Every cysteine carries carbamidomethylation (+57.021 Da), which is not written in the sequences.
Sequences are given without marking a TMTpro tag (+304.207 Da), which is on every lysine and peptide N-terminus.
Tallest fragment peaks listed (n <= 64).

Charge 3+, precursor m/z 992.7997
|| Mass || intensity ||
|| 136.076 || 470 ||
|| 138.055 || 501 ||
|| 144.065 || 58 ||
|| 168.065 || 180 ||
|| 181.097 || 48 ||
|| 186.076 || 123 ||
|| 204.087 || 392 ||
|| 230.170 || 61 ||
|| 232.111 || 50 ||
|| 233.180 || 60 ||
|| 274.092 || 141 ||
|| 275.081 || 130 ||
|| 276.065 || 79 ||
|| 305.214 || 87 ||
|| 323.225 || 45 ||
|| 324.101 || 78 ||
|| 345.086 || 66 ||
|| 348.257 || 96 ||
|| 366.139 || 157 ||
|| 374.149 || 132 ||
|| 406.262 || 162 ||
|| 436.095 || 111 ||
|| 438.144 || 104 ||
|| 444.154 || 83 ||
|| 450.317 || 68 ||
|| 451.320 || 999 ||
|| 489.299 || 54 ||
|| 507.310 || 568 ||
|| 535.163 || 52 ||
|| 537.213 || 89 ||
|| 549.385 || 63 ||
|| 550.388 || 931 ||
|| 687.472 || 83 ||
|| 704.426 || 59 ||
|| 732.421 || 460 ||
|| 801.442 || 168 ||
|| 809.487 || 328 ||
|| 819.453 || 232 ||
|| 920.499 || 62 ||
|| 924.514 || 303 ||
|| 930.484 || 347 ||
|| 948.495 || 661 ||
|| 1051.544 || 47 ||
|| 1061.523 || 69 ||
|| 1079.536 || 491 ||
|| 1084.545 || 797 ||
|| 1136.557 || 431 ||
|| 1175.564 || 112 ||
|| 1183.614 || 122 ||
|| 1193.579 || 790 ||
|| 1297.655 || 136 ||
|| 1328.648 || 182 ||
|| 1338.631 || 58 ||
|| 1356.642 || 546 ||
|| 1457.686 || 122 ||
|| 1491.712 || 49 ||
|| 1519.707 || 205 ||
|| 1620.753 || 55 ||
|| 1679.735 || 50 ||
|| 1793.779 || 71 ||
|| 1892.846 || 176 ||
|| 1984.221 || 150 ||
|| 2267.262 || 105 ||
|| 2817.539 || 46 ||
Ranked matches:
* TTPQSEMGGYYCNVCDCVVK | very high, 99%
Mods: only the fixed ones | Calculated monoisotopic mass: 2975.3783 Da | Error: -0.3 ppm | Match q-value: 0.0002 | Protein's organism: Rattus norvegicus | Observed mass: 2975.377 Da
What each peak is:
451.320  y_1
550.388  y_2
809.487  y_4
924.514  y_5
1084.545  y_6
1183.614  y_7
1297.655  y_8
1457.686  y_9
1620.753  y_10
406.262  b_1
507.310  b_2
732.421  b_4
819.453  b_5
948.495  b_6
1079.536  b_7
1136.557  b_8
1193.579  b_9
1356.642  b_10
1519.707  b_11
1679.735  b_12
1793.779  b_13
1892.846  b_14
489.299  b_2-H2O
801.442  b_5-H2O
930.484  b_6-H2O
1061.523  b_7-H2O
1175.564  b_9-H2O
1338.631  b_10-H2O
704.426  a_4
920.499  a_6
1051.544  a_7
1328.648  a_10
1491.712  a_11
275.081  int(CN)
276.065  int(CD)
324.101  int(YC)
374.149  int(CNV)
436.095  int(CDC)
438.144  int(YCN)
535.163  int(VCDC)
537.213  int(YCNV)
136.076  imm. Y
305.214  whole tag

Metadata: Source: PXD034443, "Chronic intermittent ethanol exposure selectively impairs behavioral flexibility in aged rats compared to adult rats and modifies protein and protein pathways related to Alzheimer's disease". The sample analysed here came from Rattus norvegicus. Recorded for this sample: material: hippocampus; time: aged (70 weeks old at start); tmt mix: ethanol gavage and water gavage rats; fraction: 21. The enzyme used for digestion was trypsin. Measured on Q Exactive HF.